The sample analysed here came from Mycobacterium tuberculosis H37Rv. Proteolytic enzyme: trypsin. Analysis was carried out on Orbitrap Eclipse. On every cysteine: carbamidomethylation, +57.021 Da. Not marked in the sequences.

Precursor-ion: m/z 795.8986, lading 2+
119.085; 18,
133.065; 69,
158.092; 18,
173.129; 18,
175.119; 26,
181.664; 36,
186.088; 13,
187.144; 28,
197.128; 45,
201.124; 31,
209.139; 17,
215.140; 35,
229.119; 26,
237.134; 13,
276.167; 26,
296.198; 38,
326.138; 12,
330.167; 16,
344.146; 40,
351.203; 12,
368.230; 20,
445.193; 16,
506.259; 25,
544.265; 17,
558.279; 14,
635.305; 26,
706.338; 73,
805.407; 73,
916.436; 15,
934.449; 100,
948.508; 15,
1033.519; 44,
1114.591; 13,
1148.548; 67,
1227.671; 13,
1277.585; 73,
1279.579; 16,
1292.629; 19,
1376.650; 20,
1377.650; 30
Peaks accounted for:
  175.119 y1+ +R
  276.167 y2+ +T
  506.259 y4+ +TE
  635.305 y5+ +E
  706.338 y6+ +A
  805.407 y7+ +V
  934.449 y8+ +E
  1033.519 y9+ +V
  1148.548 y10+ +D
  1277.585 y11+ +E
  1376.650 y12+ +V
  215.140 b2+ +IT
  558.279 b5+ +VED
  158.092 y1-NH3+
  916.436 y8-H2O+
  197.128 b2-H2O+
  296.198 b3-H2O+
  187.144 a2+
  173.129 int(TV-CO)
  201.124 int(TV)
  229.119 int(VE)
  326.138 int(VED-H2O)
  330.167 int(TVE)
  344.146 int(VED)
  445.193 int(TVED)
  1377.650 y12+ 13C
Top candidate: ITVEDVEVAETETR
Estimated confidence: near certain, 99%
Modifications: none; Calculated mass: 1589.7784 Da; Precursor mass error: +2.6 ppm; Explained intensity: 76%; Cleavages seen: 11 of 13; From protein: Uncharacterized protein Rv0959 (Rv0959, P9WKN1); Organism: Mycobacterium tuberculosis; Measured neutral mass: 1589.783 Da; Stretches of unproven order: I1-T2, T11-E12